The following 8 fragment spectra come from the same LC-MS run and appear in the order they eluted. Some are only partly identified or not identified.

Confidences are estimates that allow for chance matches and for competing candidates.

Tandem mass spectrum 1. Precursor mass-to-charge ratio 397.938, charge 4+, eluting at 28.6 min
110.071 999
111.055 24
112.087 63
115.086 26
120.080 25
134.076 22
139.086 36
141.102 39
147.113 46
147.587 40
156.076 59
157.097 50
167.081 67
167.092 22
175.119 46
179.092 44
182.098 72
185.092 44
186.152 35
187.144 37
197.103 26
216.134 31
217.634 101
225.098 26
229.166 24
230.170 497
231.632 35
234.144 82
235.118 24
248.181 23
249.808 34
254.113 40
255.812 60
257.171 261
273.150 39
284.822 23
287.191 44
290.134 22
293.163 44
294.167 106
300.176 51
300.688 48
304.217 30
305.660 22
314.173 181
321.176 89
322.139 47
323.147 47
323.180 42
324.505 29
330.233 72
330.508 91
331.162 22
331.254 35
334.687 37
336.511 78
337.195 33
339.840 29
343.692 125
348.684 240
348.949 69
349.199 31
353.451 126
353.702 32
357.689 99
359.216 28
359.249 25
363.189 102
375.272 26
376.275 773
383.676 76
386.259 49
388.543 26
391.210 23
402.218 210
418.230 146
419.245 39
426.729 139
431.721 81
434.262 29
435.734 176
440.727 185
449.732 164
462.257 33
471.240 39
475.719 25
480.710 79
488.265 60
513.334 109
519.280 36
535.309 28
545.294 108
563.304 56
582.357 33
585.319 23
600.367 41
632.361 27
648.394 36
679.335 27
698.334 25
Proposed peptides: {"(+229.16)-GDS(+79.97)RS(+79.97)PSHK(+229.16)": "very likely", "(+229.16)-GDS(+79.97)RSPS(+79.97)HK(+229.16)": "long shot", "(+229.16)-GDSRS(+79.97)PS(+79.97)HK(+229.16)": "long shot"}
The site of the modification is ambiguous.
Mods: a TMT 6/10/11-plex tag on the N-terminus, phosphorylation on S3, phosphorylation on S5 and a TMT 6/10/11-plex tag on K9
Chemical formula: C54[13C]8H105N17[15N]2O25P2
What each peak is for the leading candidate: 110.071 (imm. H); 376.275 (y1); 230.170 (intact tag); 257.171 (y2 2+); 402.218 (b2); 314.173 (b4-H3PO4 2+); 513.334 (y2); 112.087 (imm. R-NH3); 300.688 (y3 2+); 287.191 (b1); 600.367 (y3); 471.240 (b3-H3PO4); 582.357 (y3-H2O); 359.249 (y1-NH3)

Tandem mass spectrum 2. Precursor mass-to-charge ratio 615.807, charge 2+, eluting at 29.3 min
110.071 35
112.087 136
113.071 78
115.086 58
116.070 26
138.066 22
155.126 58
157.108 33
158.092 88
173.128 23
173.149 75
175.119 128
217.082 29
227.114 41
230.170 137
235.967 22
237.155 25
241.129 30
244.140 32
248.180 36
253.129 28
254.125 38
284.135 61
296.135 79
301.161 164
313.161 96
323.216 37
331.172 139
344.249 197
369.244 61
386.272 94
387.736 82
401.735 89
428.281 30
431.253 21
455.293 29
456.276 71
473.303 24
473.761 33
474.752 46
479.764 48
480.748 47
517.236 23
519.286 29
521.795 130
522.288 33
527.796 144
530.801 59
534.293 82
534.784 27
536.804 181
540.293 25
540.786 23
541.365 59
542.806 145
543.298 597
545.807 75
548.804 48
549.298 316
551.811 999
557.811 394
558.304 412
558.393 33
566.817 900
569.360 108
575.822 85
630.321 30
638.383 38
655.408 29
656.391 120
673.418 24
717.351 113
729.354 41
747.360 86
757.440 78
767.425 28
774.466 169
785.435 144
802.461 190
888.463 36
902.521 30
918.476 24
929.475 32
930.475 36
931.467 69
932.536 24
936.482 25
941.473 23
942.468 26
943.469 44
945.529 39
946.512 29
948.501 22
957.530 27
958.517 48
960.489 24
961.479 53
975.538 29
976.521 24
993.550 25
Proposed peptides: {"(+229.16)-RSISESS(+79.97)R": "very likely", "(+229.16)-RSISES(+79.97)SR": "long shot"}
The site of the modification is ambiguous.
Mods: a TMT 6/10/11-plex tag on the N-terminus and phosphorylation on S7
Chemical formula: C43[13C]4H85N15[15N]O20P
What each peak is for the leading candidate: 566.817 (prec-H3PO4 2+); 802.461 (b5); 774.466 (a5); 785.435 (b5-NH3); 331.172 (y3-H3PO4); 230.170 (intact tag); 112.087 (imm. R-NH3); 175.119 (y1); 656.391 (b4-NH3); 569.360 (b3-NH3); 386.272 (b1); 401.735 (b5 2+); 158.092 (y1-NH3); 747.360 (y7-H3PO4); 456.276 (b2-NH3); 958.517 (b7-H3PO4); 479.764 (b7-H3PO4 2+); 558.393 (a3); 157.108 (y1-H2O); 244.140 (y2-H3PO4); 655.408 (b4-H2O); 455.293 (b2-H2O); 473.303 (b2); 673.418 (b4)

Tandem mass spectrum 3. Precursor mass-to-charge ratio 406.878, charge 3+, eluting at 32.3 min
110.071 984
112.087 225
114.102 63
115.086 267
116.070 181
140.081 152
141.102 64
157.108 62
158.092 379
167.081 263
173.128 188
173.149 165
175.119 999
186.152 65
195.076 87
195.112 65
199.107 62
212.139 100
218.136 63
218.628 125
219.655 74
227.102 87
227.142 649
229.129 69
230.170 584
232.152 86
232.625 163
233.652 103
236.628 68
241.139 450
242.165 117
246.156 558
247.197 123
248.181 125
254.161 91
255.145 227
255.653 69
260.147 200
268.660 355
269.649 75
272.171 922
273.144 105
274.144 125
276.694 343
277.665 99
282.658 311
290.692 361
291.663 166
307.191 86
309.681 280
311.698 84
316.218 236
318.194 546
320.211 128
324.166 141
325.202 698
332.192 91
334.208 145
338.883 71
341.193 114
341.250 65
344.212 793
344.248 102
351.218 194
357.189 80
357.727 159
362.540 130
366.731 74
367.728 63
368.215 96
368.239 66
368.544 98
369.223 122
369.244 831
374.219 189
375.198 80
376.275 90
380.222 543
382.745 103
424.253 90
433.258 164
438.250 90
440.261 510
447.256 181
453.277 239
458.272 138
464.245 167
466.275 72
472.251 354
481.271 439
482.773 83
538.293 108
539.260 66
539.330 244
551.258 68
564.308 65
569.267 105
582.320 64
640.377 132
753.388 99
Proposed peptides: {"(+229.16)-NHTVVS(+79.97)PR": "near certain"}
Mods: a TMT 6/10/11-plex tag on the N-terminus and phosphorylation on S6
Chemical formula: C46[13C]4H85N15[15N]O17P
What each peak is: 175.119 (y1); 110.071 (imm. H); 272.171 (y2); 344.212 (b1); 230.170 (intact tag); 440.261 (y4-H3PO4); 241.139 (b2 2+); 481.271 (b2); 158.092 (y1-NH3); 282.658 (b3-H2O 2+); 539.330 (y5-H3PO4); 453.277 (a2); 316.218 (a1); 255.145 (y2-NH3); 112.087 (imm. R-NH3); 374.219 (prec-H3PO4 3+); 464.245 (b2-NH3); 291.663 (b3 2+); 232.625 (b2-NH3 2+); 640.377 (y6-H3PO4); 341.193 (b4 2+); 254.161 (y2-H2O); 332.192 (b4-H2O 2+); 564.308 (b3-H2O); 582.320 (b3); 157.108 (y1-H2O)

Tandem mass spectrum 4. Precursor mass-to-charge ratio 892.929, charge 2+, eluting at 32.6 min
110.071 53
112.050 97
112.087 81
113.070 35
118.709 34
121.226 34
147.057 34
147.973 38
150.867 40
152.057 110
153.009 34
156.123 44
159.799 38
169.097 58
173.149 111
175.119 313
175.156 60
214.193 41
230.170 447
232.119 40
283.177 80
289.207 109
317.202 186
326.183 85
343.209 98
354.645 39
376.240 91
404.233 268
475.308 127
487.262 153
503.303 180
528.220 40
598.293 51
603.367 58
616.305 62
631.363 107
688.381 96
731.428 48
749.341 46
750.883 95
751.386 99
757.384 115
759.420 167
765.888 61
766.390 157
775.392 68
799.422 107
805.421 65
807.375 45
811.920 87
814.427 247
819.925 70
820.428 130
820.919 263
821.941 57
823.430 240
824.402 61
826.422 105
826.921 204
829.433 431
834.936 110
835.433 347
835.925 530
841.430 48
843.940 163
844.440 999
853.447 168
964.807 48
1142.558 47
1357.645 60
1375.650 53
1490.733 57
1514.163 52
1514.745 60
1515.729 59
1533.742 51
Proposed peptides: {"(+229.16)-SSVQGASS(+79.97)REGSPAR": "likely", "(+229.16)-SSVQGAS(+79.97)SREGSPAR": "long shot"}
The site of the modification is ambiguous.
What each peak is for the leading candidate: 230.170 (intact tag); 829.433 (b7-NH3); 175.119 (y1); 404.233 (b2); 317.202 (b1); 503.303 (b3); 759.420 (b6); 843.940 (prec-H3PO4 2+); 487.262 (y5); 475.308 (a3); 289.207 (a1); 631.363 (b4); 343.209 (y3); 688.381 (b5); 376.240 (a2); 326.183 (y3-NH3); 112.087 (imm. R-NH3); 616.305 (y6); 603.367 (a4); 598.293 (y6-H2O); 841.430 (y8-H3PO4); 731.428 (a6)

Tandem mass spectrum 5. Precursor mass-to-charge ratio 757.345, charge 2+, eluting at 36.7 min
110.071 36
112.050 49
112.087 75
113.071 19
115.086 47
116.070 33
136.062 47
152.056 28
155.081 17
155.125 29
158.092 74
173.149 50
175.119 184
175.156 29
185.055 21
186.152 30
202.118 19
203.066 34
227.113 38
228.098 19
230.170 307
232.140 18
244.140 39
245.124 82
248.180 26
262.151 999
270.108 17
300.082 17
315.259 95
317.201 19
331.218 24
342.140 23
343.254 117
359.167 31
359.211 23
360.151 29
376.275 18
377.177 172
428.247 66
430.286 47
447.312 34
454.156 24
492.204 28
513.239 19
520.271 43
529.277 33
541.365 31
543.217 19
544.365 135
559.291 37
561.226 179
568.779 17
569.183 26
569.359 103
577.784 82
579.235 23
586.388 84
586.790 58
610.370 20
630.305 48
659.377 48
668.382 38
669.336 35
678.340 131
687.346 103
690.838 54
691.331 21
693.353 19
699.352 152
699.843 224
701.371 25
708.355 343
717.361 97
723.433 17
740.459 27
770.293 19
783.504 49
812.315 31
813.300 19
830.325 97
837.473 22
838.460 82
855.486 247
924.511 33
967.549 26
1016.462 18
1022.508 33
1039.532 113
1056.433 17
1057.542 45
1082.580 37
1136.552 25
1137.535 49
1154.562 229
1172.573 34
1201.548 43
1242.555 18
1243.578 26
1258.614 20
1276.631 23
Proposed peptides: {"(+229.16)-ISRPGDS(+79.97)DDSR": "near certain"}
Mods: a TMT 6/10/11-plex tag on the N-terminus and phosphorylation on S7
Chemical formula: C54[13C]4H98N18[15N]O26P
What each peak is: 262.151 (y2); 708.355 (prec-H3PO4 2+); 230.170 (intact tag); 855.486 (b6); 1154.562 (b9-H3PO4); 175.119 (y1); 561.226 (y5-H3PO4); 377.177 (y3); 343.254 (b1); 1039.532 (b8-H3PO4); 569.359 (b3-NH3); 830.325 (y8-H3PO4); 315.259 (a1); 586.388 (b3); 838.460 (b6-NH3); 245.124 (y2-NH3); 577.784 (b9-H3PO4 2+); 112.087 (imm. R-NH3); 158.092 (y1-NH3); 428.247 (b6 2+); 430.286 (b2); 520.271 (b8-H3PO4 2+); 244.140 (y2-H2O); 203.066 (internal DS); 924.511 (b7-H3PO4); 359.167 (y3-H2O); 360.151 (y3-NH3); 492.204 (y4); 740.459 (b5); 837.473 (b6-H2O); 185.055 (internal DS-H2O); 723.433 (b5-NH3); 270.108 (internal PGD); 155.081 (internal PG)

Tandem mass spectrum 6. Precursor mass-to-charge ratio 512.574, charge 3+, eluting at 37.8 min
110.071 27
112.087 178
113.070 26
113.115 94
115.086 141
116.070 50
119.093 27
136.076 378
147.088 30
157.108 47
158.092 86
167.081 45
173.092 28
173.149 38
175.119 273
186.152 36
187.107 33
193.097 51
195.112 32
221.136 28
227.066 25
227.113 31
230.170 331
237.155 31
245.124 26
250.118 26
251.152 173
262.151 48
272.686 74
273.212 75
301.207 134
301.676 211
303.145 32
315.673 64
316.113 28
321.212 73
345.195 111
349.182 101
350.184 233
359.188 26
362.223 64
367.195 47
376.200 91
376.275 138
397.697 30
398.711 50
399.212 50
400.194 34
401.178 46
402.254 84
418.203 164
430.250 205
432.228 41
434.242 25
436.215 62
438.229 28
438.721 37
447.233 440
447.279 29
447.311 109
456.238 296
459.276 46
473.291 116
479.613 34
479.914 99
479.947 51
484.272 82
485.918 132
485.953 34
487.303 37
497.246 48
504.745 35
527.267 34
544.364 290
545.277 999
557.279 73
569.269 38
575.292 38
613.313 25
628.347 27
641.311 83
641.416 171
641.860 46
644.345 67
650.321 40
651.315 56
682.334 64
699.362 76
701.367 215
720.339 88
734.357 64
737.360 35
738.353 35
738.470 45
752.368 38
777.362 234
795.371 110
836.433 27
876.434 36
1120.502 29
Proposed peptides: {"(+229.16)-AEDVGYRS(+79.97)SSR": "very likely", "(+229.16)-AEDVGYRSS(+79.97)SR": "long shot"}
The site of the modification is ambiguous.
Mods: a TMT 6/10/11-plex tag on the N-terminus and phosphorylation on S8
Chemical formula: C57[13C]4H100N18[15N]O25P
What each peak is for the leading candidate: 545.277 (b3); 447.233 (y8-H3PO4 2+); 136.076 (imm. Y); 230.170 (intact tag); 175.119 (y1); 701.367 (b5); 430.250 (b2); 112.087 (imm. R-NH3); 418.203 (y4-H3PO4); 301.207 (b1); 349.182 (y3); 479.914 (prec-H3PO4 3+); 158.092 (y1-NH3); 402.254 (a2); 273.212 (a1); 644.345 (b4); 262.151 (y2); 157.108 (y1-H2O); 569.269 (y10-H3PO4 2+); 504.745 (y9-H3PO4 2+); 527.267 (b3-H2O); 397.697 (y7-H3PO4 2+); 245.124 (y2-NH3)

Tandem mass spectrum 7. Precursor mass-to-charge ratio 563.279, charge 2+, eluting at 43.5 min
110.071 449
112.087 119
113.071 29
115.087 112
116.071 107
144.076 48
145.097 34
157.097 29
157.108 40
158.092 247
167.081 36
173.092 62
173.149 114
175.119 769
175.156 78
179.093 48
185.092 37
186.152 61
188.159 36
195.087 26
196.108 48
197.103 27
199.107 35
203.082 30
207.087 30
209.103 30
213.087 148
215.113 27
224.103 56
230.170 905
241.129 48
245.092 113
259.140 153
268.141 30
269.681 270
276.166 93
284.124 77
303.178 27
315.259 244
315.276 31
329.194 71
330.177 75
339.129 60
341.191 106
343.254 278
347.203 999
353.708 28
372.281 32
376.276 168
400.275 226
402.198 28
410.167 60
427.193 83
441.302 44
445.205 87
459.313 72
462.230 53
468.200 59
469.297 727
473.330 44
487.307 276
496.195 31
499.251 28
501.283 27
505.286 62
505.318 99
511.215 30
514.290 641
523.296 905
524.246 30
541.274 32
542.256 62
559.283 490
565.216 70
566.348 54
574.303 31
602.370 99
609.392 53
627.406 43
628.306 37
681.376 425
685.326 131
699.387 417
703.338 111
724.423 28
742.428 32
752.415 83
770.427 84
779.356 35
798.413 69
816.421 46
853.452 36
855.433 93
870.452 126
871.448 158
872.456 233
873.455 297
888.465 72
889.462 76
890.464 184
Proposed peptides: {"(+229.16)-LGS(+79.97)PDATR": "near certain"}
Mods: a TMT 6/10/11-plex tag on the N-terminus and phosphorylation on S3
Chemical formula: C41[13C]4H78N12[15N]O18P
What each peak is: 347.203 (y3); 230.170 (intact tag); 175.119 (y1); 469.297 (b3-H3PO4); 514.290 (prec-H3PO4 2+); 559.283 (y5); 681.376 (b5-H3PO4); 343.254 (b1); 158.092 (y1-NH3); 315.259 (a1); 400.275 (b2); 259.140 (y2-NH3); 213.087 (internal PD); 685.326 (y7-H3PO4); 112.087 (imm. R-NH3); 276.166 (y2); 445.205 (y4-NH3); 752.415 (b6-H3PO4); 284.124 (internal PDA); 330.177 (y3-NH3); 329.194 (y3-H2O); 542.256 (y5-NH3); 173.092 (internal AT); 566.348 (b4-H3PO4); 462.230 (y4); 157.108 (y1-H2O); 628.306 (y6-H3PO4); 185.092 (internal PD-CO); 779.356 (b5); 145.097 (internal AT-CO); 541.274 (y5-H2O); 372.281 (a2)

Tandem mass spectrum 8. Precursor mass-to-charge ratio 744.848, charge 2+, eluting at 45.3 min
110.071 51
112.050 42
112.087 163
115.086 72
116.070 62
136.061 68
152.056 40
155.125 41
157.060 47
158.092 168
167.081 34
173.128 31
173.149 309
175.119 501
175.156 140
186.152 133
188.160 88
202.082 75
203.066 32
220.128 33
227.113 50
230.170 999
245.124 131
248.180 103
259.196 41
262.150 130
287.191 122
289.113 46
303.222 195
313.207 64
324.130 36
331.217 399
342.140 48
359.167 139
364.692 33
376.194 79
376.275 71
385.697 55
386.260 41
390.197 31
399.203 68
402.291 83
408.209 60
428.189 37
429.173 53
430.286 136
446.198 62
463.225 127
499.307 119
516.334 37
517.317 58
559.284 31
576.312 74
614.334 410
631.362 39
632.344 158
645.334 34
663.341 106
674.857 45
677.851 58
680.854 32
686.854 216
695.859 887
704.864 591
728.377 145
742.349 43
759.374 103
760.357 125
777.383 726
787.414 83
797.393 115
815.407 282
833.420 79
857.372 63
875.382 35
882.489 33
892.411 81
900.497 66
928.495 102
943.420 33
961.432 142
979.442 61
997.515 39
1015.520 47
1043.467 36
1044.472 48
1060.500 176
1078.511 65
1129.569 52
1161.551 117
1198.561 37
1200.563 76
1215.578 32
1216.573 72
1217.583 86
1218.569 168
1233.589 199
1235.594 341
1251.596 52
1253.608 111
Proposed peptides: {"(+229.16)-TVS(+79.97)DNSLSNSR": "near certain"}
Mods: a TMT 6/10/11-plex tag on the N-terminus and phosphorylation on S3
Chemical formula: C53[13C]4H99N17[15N]O26P
What each peak is: 230.170 (intact tag); 695.859 (prec-H3PO4 2+); 777.383 (y7); 175.119 (y1); 614.334 (b4-H3PO4); 331.217 (b1); 815.407 (b6-H3PO4); 303.222 (a1); 1060.500 (y10-H3PO4); 158.092 (y1-NH3); 112.087 (imm. R-NH3); 728.377 (b5-H3PO4); 961.432 (y9-H3PO4); 359.167 (y3-NH3); 430.286 (b2); 245.124 (y2-NH3); 262.150 (y2); 463.225 (y4); 760.357 (y7-NH3); 499.307 (b3-H3PO4); 663.341 (y6); 759.374 (y7-H2O); 928.495 (b7-H3PO4); 402.291 (a2); 892.411 (y8); 376.194 (y3); 202.082 (internal NS); 576.312 (y5); 446.198 (y4-NH3); 1129.569 (b9-H3PO4); 1015.520 (b8-H3PO4); 289.113 (internal SNS); 875.382 (y8-NH3); 645.334 (y6-H2O); 559.284 (y5-NH3)

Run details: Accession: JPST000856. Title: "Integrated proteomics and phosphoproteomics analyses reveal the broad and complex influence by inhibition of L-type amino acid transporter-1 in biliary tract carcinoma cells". Organism of origin: Homo sapiens. The sample: strain: HuCCT1; material: biliary tract cancer cells; extract: IMAC phosphopeptide enrichment. Proteins were digested with trypsin. The experiment used Q Exactive as its mass spectrometer.